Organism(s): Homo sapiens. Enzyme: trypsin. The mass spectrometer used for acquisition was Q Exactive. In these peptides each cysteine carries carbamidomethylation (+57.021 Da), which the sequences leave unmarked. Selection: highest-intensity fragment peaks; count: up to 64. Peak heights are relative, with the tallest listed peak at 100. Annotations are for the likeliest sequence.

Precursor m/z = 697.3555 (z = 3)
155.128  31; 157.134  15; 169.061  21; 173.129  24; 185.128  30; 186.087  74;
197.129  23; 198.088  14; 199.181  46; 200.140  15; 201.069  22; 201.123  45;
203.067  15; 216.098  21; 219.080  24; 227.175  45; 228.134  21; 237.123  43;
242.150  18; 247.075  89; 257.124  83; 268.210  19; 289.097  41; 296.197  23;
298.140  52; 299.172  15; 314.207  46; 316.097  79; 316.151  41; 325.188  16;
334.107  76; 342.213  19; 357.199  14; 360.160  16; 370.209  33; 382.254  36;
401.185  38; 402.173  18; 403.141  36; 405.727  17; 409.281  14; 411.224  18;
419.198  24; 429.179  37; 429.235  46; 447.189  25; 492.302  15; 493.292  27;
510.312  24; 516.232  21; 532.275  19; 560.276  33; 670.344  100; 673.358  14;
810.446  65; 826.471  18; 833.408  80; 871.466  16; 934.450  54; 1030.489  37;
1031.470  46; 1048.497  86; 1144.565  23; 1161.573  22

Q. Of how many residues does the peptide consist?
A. Residues: 18.

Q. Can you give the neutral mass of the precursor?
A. M = (m/z − 1.00728) × 3 = 2089.045 Da.

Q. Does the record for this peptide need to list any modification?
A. Yep: a heavy SILAC label on K18.

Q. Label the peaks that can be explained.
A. 155.128 y1, 268.210 y2, 382.254 y3, 510.312 y4, 670.344 y5, 833.408 y6, 934.450 y7, 1048.497 y8, 1161.573 y9, 247.075 b2, 334.107 b3, 447.189 b4, 560.276 b5, 673.358 b6, 492.302 y4-H2O, 493.292 y4-NH3, 1030.489 y8-H2O, 1031.470 y8-NH3, 516.232 y8-NH3++, 1144.565 y9-NH3, 316.097 b3-H2O, 429.179 b4-H2O, 219.080 a2, 419.198 a4, 157.134 int IA-CO, 173.129 int SL-CO, 185.128 int IA, 186.087 int GQ, 198.088 int NT-H2O, 199.181 int LL-CO, 200.140 int IN-CO, 201.123 int SL, 203.067 int DS, 216.098 int NT, 227.175 int LL, 228.134 int IN, 242.150 int QI, 257.124 int AGQ, 289.097 int CQ, 296.197 int SLL-H2O, 298.140 int DSL-H2O, 299.172 int GQI, 314.207 int SLL, 316.151 int DSL, 370.209 int IAGQ, 403.141 int CQN, 429.235 int DSLL

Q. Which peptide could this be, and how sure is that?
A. {"MDSLLIAGQINTYCQNIK[Label:13C(6)15N(2)]": "very high"}

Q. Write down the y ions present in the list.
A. y1, y2, y3, y4, y5, y6, y7, y8 and y9.